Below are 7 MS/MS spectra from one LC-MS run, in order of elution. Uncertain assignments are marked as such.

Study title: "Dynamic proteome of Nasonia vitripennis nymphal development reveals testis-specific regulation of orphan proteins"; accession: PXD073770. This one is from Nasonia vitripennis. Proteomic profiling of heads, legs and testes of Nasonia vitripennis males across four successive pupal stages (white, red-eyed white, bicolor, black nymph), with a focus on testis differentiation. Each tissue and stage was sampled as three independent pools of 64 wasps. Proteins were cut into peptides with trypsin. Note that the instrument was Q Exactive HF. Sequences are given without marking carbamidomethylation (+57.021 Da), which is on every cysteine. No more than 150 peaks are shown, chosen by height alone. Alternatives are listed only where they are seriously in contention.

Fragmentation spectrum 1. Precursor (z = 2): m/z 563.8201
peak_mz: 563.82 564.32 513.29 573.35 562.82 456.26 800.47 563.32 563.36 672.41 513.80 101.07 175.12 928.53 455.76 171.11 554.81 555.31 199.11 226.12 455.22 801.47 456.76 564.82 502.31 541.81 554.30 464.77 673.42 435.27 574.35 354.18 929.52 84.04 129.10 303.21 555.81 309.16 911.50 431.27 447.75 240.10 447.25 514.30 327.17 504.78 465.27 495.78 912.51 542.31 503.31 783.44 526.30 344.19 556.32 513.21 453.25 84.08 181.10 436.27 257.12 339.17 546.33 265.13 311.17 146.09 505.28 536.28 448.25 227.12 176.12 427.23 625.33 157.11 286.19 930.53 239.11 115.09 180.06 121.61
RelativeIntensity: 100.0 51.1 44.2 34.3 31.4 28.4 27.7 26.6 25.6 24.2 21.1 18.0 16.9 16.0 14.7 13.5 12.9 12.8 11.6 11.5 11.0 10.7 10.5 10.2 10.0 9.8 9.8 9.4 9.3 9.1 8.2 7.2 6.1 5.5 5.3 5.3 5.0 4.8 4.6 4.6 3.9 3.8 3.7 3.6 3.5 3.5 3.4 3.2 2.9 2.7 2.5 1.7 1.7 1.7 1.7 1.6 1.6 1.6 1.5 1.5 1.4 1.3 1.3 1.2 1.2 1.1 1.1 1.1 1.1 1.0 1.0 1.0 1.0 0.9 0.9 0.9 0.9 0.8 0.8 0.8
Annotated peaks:
precursor^2+: 563.82
precursor^2+ isotope: 564.32
y9^2+: 513.29
y5: 573.35
y8-NH3^2+: 456.26
y7: 800.47
y6: 672.41
y9^2+ isotope: 513.80
imm Q: 101.07
y1: 175.12
y8: 928.53
a2: 171.11
precursor-H2O^2+: 554.81
precursor-NH3^2+: 555.31
b2: 199.11
int. PQ: 226.12
b4: 455.22
y7 isotope: 801.47
y8-NH3^2+ isotope: 456.76
precursor^2+ 2nd isotope: 564.82
y4: 502.31
b5: 554.30
y8^2+: 464.77
y6 isotope: 673.42
y5 isotope: 574.35
int. PQQ: 354.18
imm Q-NH3: 84.04
y2: 303.21
precursor-NH3^2+ isotope: 555.81
b3-H2O: 309.16
y8-NH3: 911.50
y3: 431.27
y9^2+ 2nd isotope: 514.30
b3: 327.17
y9-NH3^2+: 504.78
y8^2+ isotope: 465.27
y8-NH3 isotope: 912.51
y4 isotope: 503.31
y7-NH3: 783.44
a5: 526.30
int. PQQV: 453.25
imm K-NH3: 84.08
b2-H2O: 181.10
int. QQ: 257.12
y9-NH3^2+ isotope: 505.28
b5-H2O: 536.28
int. PQ isotope: 227.12
y1 isotope: 176.12
a4: 427.23
b6: 625.33
y1-H2O: 157.11
y2-NH3: 286.19
Assignment: TPQQVAAQKR (very strong, 99%)
Precursor error: +0.2 ppm

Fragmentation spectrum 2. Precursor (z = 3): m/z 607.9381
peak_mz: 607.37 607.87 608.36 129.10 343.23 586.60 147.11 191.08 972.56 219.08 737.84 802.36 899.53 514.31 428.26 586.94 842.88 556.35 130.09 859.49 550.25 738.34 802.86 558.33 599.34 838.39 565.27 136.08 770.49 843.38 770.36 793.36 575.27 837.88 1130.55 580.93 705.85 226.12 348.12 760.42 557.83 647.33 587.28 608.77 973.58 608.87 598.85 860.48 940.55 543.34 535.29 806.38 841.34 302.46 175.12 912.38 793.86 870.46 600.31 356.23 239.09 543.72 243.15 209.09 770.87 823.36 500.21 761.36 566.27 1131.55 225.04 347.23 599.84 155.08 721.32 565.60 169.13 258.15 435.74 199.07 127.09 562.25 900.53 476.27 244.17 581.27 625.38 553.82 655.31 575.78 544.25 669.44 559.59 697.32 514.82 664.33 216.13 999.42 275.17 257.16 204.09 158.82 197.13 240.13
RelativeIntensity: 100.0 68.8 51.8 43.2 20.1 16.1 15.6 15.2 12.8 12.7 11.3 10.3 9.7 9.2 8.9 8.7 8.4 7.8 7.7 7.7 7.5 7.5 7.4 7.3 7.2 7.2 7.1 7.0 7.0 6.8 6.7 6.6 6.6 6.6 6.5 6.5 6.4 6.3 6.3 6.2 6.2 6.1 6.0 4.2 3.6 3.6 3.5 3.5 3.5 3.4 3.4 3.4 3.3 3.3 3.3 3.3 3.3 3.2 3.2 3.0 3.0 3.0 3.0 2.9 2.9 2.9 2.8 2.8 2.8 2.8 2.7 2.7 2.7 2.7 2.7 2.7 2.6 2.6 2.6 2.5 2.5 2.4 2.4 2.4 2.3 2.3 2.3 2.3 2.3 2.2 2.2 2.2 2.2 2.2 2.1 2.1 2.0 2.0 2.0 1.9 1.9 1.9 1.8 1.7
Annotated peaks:
y1-H2O: 129.10
precursor-CH4SO^3+: 586.60
y1: 147.11
a2: 191.08
b2: 219.08
y12^2+: 737.84
y13^2+: 802.36
precursor-CH4SO^3+ isotope: 586.94
y1-NH3: 130.09
y13^2+ isotope: 802.86
y14^2+ isotope: 838.39
y13-CH4SO^2+: 770.36
y13-H2O^2+: 793.36
y14^2+: 837.88
y12-CH4SO^2+: 705.85
b3: 348.12
y9^2+: 535.29
y13-H2O^2+ isotope: 793.86
y7: 870.46
y3: 347.23
b2-CH4SO: 155.08
y7^2+: 435.74
y4: 476.27
y11^2+: 664.33
Assignment: M[Oxidation]AEM[Oxidation]EEAQHEKESLK (very strong, 99%)
Precursor error: +0.2 ppm | Taxon: Nasonia vitripennis
Probably mixed in: NKLVLKEDQK, 2+, precursor 607.86. Ions: b2 243.15, y2 275.17, b3 356.23, y5 647.33, y6 760.42, y7 859.49, b8 940.55, y8 972.56

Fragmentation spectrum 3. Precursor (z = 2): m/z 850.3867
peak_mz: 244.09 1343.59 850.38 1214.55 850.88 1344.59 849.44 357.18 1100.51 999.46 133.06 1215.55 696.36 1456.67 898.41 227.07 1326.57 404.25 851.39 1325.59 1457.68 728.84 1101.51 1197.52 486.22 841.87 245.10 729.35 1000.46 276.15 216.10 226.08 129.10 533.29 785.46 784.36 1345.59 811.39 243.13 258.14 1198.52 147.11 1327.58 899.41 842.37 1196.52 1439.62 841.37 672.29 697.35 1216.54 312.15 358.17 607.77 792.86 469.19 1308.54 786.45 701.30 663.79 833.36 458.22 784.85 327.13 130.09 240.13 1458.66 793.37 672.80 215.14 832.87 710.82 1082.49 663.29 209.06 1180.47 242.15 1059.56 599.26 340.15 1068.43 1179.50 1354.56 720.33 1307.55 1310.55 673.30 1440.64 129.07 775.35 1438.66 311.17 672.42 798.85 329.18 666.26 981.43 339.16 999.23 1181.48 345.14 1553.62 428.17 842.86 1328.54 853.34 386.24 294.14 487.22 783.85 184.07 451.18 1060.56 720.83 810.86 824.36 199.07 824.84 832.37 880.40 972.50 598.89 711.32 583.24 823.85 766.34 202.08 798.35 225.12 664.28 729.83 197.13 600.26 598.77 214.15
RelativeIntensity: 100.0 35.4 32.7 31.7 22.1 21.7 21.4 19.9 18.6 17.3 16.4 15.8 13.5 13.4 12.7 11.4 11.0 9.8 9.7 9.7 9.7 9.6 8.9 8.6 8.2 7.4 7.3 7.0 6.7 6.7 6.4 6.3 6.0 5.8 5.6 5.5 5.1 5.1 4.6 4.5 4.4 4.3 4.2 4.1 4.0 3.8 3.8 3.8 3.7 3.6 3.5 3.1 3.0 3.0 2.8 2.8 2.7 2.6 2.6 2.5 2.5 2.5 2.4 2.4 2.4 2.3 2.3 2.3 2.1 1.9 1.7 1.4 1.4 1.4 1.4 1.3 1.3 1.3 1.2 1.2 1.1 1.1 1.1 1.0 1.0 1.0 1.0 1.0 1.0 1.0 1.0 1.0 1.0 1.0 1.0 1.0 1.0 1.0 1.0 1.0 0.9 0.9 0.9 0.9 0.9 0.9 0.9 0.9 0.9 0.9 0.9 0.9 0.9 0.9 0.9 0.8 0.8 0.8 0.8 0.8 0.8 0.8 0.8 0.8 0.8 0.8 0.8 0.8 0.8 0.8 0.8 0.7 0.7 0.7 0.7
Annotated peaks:
b2: 244.09
y11: 1343.59
precursor^2+: 850.38
y10: 1214.55
precursor^2+ isotope: 850.88
y11 isotope: 1344.59
b3: 357.18
y9: 1100.51
y8: 999.46
y10 isotope: 1215.55
y5: 696.36
y12: 1456.67
y7: 898.41
b2-NH3: 227.07
y11-NH3: 1326.57
y3: 404.25
precursor^2+ 2nd isotope: 851.39
y11-H2O: 1325.59
y12 isotope: 1457.68
y12^2+: 728.84
y9 isotope: 1101.51
y10-NH3: 1197.52
b4: 486.22
precursor-NH3^2+: 841.87
b2 isotope: 245.10
y12^2+ isotope: 729.35
y8 isotope: 1000.46
y2: 276.15
a2: 216.10
b2-H2O: 226.08
y1-H2O: 129.10
y4: 533.29
y11 2nd isotope: 1345.59
y6: 811.39
int. IE: 243.13
y2-H2O: 258.14
y10-NH3 isotope: 1198.52
y1: 147.11
y11-NH3 isotope: 1327.58
y7 isotope: 899.41
precursor-NH3^2+ isotope: 842.37
precursor-H2O^2+: 841.37
y11^2+: 672.29
b4-NH3: 469.19
y11-NH3^2+: 663.79
a4: 458.22
y1-NH3: 130.09
y6-H2O: 793.37
y11^2+ isotope: 672.80
int. IE-CO: 215.14
y9-H2O: 1082.49
y11-H2O^2+: 663.29
int. QI: 242.15
y10-NH3^2+: 599.26
b3-NH3: 340.15
y12-NH3^2+: 720.33
y11^2+ 2nd isotope: 673.30
y12-H2O: 1438.66
a3: 329.18
b3-H2O: 339.16
y3-H2O: 386.24
b4 isotope: 487.22
y12-NH3^2+ isotope: 720.83
y7-H2O: 880.40
b5-NH3: 583.24
b5: 600.26
y10-H2O^2+: 598.77
int. QI-CO: 214.15
Assignment: DQIENTTSDYEKEK (very strong, 99%)
Precursor error: +0.2 ppm | Taxon: Nasonia vitripennis

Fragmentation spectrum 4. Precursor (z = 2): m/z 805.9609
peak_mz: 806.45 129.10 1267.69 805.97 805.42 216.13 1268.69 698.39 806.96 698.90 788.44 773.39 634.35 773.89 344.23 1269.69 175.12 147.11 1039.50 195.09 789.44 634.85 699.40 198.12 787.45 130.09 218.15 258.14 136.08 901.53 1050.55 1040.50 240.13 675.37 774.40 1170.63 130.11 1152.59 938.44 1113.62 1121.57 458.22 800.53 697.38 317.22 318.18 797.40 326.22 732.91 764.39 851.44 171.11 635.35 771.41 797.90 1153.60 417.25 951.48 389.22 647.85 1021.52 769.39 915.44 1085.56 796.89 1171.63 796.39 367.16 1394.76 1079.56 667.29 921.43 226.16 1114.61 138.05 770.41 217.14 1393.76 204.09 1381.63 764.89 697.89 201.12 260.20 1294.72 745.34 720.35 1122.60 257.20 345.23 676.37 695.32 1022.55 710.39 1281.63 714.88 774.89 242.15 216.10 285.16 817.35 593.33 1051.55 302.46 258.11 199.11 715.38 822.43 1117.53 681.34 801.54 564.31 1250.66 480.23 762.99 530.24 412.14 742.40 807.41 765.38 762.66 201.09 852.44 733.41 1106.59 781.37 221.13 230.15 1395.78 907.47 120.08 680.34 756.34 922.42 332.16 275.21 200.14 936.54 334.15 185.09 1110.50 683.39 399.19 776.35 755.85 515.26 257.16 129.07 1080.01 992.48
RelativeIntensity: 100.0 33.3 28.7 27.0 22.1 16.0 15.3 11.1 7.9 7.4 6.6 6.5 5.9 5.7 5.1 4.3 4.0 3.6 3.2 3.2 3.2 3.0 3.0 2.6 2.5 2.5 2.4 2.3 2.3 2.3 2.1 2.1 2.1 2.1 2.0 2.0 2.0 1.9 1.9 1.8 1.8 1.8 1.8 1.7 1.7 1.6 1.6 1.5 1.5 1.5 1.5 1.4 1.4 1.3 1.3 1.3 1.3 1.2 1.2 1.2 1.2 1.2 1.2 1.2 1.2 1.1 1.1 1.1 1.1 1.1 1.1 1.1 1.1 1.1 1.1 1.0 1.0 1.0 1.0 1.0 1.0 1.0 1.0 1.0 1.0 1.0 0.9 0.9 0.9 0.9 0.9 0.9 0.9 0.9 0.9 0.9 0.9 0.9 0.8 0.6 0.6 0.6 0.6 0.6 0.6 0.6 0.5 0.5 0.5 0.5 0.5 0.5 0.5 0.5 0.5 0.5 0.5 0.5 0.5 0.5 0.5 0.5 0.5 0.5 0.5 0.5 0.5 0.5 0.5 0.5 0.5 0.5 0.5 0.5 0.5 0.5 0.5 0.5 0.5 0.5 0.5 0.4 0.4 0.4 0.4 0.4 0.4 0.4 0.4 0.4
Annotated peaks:
y1-H2O: 129.10
y12: 1267.69
b2: 216.13
y12 isotope: 1268.69
y13^2+: 698.39
y13^2+ isotope: 698.90
y12^2+: 634.35
b3: 344.23
y12 2nd isotope: 1269.69
y1: 147.11
y12^2+ isotope: 634.85
y13^2+ 2nd isotope: 699.40
b2-H2O: 198.12
y1-NH3: 130.09
y2: 218.15
y8: 901.53
y6: 675.37
y11: 1170.63
y1-H2O isotope: 130.11
y10: 1113.62
b13^2+: 697.38
y3: 317.22
b3-H2O: 326.22
b14^2+: 732.91
int. VA: 171.11
y12^2+ 2nd isotope: 635.35
b12^2+: 647.85
y11 isotope: 1171.63
b13 isotope: 1394.76
int. KP: 226.16
y10 isotope: 1114.61
b2 isotope: 217.14
b13: 1393.76
b13^2+ isotope: 697.89
y2-NH3: 201.12
int. KK: 257.20
b3 isotope: 345.23
y6 isotope: 676.37
b7: 710.39
int. PGPDII: 593.33
b2-NH3: 199.11
y12-NH3: 1250.66
b14^2+ isotope: 733.41
y2-H2O: 200.14
b9: 936.54
Assignment: SKKPGPDIITQEVAK (very strong, 99%)
Precursor error: +2.1 ppm | Taxon: Nasonia vitripennis
Probably mixed in: LSQEITSSSTTNVSR, 2+, precursor 805.41. Ions: y1 175.12, b4 458.22, y7 764.39, y10 1039.50, y11 1152.59, y12 1281.63

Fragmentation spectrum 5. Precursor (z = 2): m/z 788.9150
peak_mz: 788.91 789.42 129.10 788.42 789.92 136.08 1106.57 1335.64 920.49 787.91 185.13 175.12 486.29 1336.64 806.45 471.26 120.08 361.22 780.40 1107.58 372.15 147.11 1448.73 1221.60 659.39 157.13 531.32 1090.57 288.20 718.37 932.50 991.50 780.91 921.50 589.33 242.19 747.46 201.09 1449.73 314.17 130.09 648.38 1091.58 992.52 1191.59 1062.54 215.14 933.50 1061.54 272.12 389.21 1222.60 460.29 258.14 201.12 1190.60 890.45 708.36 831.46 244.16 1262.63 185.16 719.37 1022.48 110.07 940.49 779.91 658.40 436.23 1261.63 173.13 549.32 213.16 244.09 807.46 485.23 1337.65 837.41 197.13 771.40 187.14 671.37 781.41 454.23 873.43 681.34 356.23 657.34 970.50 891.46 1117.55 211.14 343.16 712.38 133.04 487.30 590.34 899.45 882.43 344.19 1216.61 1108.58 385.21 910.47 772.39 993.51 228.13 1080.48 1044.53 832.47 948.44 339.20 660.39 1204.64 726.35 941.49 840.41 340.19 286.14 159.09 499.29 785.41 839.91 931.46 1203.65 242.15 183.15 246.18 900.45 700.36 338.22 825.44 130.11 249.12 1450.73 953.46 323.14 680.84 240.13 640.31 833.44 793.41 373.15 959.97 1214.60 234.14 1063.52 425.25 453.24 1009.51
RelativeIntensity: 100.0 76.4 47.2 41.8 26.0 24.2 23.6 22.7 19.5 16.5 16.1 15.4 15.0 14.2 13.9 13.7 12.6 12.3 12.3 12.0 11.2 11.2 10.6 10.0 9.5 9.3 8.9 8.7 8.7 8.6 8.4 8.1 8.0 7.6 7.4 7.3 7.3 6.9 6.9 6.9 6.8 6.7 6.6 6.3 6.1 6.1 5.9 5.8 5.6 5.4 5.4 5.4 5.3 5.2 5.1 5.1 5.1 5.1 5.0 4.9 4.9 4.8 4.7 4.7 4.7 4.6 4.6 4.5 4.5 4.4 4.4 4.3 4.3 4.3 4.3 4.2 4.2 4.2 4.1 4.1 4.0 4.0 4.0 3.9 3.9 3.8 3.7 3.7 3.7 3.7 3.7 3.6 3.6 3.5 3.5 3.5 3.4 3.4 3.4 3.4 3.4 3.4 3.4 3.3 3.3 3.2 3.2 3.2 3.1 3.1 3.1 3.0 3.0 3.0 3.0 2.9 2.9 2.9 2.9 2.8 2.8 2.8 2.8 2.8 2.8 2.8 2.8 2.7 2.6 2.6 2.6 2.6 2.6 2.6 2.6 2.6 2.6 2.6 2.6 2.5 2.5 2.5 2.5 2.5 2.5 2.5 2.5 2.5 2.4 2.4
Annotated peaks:
precursor^2+: 788.91
precursor^2+ isotope: 789.42
y1-H2O: 129.10
precursor^2+ 2nd isotope: 789.92
y11: 1335.64
y11 isotope: 1336.64
imm F: 120.08
precursor-NH3^2+: 780.40
y1: 147.11
y12: 1448.73
precursor-NH3^2+ isotope: 780.91
b2: 242.19
y12 isotope: 1449.73
y1-NH3: 130.09
y2: 244.16
precursor-H2O^2+: 779.91
y11 2nd isotope: 1337.65
precursor-NH3^2+ 2nd isotope: 781.41
b10: 1204.64
y1-H2O isotope: 130.11
y12 2nd isotope: 1450.73
Assignment: KLENDVKEFTEPK (weak, 50%); or KLNEDVKEFTEPK (very weak, 15%); or another sequence or form (very weak, 35%)
Probably mixed in: LAEAEETIESLNQK, 2+, precursor 787.90. Ions: b2 185.13, b3 314.17, b4 385.21, y5 589.33, y6 718.37, y7 831.46, y8 932.50, y9 1061.54, y10 1190.60, y11 1261.63

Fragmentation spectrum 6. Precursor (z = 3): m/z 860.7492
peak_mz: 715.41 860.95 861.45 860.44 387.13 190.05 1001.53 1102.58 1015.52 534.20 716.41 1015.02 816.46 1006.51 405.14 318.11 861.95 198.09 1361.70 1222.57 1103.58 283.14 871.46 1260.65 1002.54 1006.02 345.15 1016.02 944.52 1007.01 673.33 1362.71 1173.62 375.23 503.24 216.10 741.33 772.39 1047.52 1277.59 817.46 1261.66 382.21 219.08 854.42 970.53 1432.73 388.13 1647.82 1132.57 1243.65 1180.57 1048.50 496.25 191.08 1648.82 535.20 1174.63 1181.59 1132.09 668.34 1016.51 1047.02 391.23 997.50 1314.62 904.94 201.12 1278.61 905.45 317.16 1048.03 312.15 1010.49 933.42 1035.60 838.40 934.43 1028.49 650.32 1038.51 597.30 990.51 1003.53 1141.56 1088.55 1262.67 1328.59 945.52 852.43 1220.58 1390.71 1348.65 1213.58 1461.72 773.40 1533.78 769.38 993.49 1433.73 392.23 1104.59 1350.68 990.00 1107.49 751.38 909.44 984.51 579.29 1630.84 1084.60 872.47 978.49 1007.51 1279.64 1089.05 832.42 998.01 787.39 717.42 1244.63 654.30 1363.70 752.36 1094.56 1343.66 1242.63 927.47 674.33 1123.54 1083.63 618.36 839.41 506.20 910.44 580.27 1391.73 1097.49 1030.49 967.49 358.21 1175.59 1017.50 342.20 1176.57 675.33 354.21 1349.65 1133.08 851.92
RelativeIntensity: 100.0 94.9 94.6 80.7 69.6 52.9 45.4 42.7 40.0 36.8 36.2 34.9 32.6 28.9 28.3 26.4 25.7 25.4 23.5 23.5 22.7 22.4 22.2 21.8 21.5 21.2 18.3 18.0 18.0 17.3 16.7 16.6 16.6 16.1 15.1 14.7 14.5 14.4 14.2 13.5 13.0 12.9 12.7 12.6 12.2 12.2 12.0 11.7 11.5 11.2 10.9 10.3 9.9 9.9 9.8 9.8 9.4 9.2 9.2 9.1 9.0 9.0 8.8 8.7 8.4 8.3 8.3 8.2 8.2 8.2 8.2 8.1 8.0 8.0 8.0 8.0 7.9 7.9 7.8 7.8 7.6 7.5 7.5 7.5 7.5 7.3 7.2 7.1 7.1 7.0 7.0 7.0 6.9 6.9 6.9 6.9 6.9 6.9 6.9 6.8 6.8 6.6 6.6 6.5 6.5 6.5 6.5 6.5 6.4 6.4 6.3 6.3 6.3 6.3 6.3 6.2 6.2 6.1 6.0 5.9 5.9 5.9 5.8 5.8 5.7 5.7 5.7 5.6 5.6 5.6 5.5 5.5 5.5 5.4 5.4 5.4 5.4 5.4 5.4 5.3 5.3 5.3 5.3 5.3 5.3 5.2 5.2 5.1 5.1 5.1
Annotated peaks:
y7: 715.41
b3-H2O: 387.13
b1: 190.05
y10: 1001.53
y11: 1102.58
y21^2+ isotope: 1015.52
b4-H2O: 534.20
y7 isotope: 716.41
y21^2+: 1015.02
y8: 816.46
y21-NH3^2+: 1006.51
b3: 405.14
b2: 318.11
int. QS-H2O: 198.09
y14: 1361.70
y11 isotope: 1103.58
int. PGQ: 283.14
y13: 1260.65
y10 isotope: 1002.54
y21-H2O^2+: 1006.02
y21^2+ 2nd isotope: 1016.02
y9: 944.52
y21-NH3^2+ isotope: 1007.01
y14 isotope: 1362.71
y12: 1173.62
y3: 375.23
int. QS: 216.10
y8 isotope: 817.46
y13 isotope: 1261.66
int. PGQV: 382.21
y15: 1432.73
b3-H2O isotope: 388.13
y17: 1647.82
int. PGQVN: 496.25
y17 isotope: 1648.82
b4-H2O isotope: 535.20
y12 isotope: 1174.63
int. SI: 201.12
b8: 933.42
int. PGQVNT: 597.30
y22^2+: 1088.55
y13 2nd isotope: 1262.67
y9 isotope: 945.52
y16: 1533.78
y15 isotope: 1433.73
y11 2nd isotope: 1104.59
y10-NH3: 984.51
y21-NH3^2+ 2nd isotope: 1007.51
y22^2+ isotope: 1089.05
y14 2nd isotope: 1363.70
y13-H2O: 1242.63
y6: 618.36
y7^2+: 358.21
Assignment: [Acetyl]-M[Oxidation]QSFPGQVNTATSATGQTPGSVSIR (very strong, 99%)
Precursor error: -1.1 ppm | Taxon: Nasonia vitripennis

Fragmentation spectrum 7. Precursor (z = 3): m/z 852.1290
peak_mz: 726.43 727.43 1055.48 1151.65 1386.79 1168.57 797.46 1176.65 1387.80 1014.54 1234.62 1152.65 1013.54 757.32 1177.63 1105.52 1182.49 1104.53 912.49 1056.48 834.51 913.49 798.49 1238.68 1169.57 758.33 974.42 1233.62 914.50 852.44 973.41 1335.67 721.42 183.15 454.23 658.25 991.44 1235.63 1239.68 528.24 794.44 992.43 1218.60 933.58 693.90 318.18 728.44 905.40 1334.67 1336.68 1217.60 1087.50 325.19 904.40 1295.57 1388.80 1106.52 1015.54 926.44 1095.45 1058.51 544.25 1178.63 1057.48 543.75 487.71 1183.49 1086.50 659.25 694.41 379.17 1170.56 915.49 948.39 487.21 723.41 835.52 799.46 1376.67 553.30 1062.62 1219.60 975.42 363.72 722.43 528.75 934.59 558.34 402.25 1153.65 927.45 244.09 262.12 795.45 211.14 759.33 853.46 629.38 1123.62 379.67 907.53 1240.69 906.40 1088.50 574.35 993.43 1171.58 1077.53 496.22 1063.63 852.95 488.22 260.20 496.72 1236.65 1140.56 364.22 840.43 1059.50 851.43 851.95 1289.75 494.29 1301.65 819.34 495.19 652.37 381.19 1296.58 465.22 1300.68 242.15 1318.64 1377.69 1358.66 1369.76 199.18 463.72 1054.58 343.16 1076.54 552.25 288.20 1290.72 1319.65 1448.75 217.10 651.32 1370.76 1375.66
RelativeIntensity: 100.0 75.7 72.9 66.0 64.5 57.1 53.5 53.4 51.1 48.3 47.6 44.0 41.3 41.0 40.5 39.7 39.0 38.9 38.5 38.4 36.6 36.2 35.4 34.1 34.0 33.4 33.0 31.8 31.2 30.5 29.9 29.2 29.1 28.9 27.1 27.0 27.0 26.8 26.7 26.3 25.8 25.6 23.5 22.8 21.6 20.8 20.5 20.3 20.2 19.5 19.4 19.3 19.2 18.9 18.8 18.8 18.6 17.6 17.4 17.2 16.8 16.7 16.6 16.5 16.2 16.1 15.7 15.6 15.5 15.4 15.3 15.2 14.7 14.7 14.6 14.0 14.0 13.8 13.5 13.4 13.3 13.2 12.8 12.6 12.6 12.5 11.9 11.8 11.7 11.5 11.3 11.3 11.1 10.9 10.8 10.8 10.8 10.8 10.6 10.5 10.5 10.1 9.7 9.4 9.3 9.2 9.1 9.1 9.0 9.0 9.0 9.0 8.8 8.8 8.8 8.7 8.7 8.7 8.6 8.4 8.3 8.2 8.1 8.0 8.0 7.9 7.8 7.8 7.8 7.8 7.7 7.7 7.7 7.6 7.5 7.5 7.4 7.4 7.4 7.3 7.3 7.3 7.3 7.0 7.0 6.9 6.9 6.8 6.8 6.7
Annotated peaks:
b9: 1055.48
y12: 1386.79
b10: 1168.57
y10: 1176.65
y12 isotope: 1387.80
b9 isotope: 1056.48
y7: 834.51
b10 isotope: 1169.57
y6: 721.42
int. PINE: 454.23
b9^2+: 528.24
y8: 933.58
y12^2+: 693.90
int. PIN: 325.19
y12 2nd isotope: 1388.80
b8: 926.44
b9 2nd isotope: 1057.48
y12^2+ isotope: 694.41
b10 2nd isotope: 1170.56
y7 isotope: 835.52
y9: 1062.62
b9^2+ isotope: 528.75
y8 isotope: 934.59
b8 isotope: 927.45
y5: 574.35
y9 isotope: 1063.63
y2: 260.20
a10: 1140.56
y11: 1289.75
y12-NH3: 1369.76
a2: 199.18
b8^2+: 463.72
int. NEV: 343.16
y12-NH3 isotope: 1370.76
Assignment: ILEHM[Oxidation]SAQEIPINEVIFNSLIK (strong, 90%)
Precursor error: +5.4 ppm | Taxon: Nasonia vitripennis
Probably mixed in: GFGFLSFEDEDAVDR, 2+, precursor 852.38. Ions: b3 262.12, y7 819.34, y8 948.39, y9 1095.45, y10 1182.49, y11 1295.57